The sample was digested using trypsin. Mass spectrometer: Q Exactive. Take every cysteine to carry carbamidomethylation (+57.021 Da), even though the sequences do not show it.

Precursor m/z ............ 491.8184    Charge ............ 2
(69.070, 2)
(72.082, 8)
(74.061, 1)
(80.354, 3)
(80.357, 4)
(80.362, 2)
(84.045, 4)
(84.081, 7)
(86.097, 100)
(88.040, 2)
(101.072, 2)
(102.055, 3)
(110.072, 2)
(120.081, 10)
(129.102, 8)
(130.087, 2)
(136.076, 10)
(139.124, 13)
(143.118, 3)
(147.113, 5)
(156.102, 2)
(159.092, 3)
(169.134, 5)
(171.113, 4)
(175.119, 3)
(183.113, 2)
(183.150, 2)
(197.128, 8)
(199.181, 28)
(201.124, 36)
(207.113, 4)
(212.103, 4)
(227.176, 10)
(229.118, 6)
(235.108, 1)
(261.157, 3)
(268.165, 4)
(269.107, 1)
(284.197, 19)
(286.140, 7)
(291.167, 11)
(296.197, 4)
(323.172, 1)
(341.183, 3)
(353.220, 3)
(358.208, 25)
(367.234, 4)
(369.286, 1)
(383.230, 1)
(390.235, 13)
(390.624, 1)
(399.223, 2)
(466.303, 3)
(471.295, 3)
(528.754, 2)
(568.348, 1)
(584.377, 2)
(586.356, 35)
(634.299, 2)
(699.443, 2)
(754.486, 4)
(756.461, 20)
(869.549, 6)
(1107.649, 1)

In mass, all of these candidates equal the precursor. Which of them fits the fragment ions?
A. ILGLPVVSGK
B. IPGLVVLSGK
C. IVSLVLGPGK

A (ILGLPVVSGK).

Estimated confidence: 99%
Fragment annotation: 147.113 = y1; 291.167 = y3; 390.235 = y4; 586.356 = y6; 699.443 = y7; 756.461 = y8; 869.549 = y9; 227.176 = b2; 284.197 = b3; 129.102 = y1-H2O; 130.087 = y1-NH3; 471.295 = y5-H2O; 568.348 = y6-H2O; 199.181 = a2; 143.118 = internal-LG-CO; 169.134 = internal-PV-CO; 171.113 = internal-LG; 197.128 = internal-PV; 268.165 = internal-GLP; 296.197 = internal-PVV; 367.234 = internal-GLPV; 383.230 = internal-PVVS; 72.082 = imm V; 84.081 = imm K-NH3; 86.097 = imm L/I
Another precursor seems to contribute: DIGLIIPNK, charge 2, m/z 491.80; its peaks: 229.118 = b2; 261.157 = y2; 286.140 = b3; 358.208 = y3; 399.223 = b4; 584.377 = y5; 754.486 = y7